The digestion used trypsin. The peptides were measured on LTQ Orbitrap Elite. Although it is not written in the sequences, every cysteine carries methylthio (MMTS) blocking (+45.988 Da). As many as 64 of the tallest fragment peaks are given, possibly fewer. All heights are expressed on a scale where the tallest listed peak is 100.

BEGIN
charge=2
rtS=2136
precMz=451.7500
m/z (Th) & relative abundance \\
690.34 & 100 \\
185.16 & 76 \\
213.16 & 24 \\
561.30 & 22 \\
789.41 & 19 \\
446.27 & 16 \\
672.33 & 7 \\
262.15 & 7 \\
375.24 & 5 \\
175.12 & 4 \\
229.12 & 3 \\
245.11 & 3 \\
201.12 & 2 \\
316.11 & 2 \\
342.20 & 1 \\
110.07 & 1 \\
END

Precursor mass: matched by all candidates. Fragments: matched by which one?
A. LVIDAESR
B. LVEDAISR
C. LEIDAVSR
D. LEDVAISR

Candidate B, LVEDAISR.

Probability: 99%
Interpreted peaks:
y(1) 175.12
a(2) 185.16
IS internal 201.12
b(2) 213.16
VE internal 229.12
y(2) 262.15
EDA internal 316.11
b(3) 342.20
y(3) 375.24
y(4) 446.27
y(5) 561.30
y(6)-H2O 672.33
y(6) 690.34
y(7) 789.41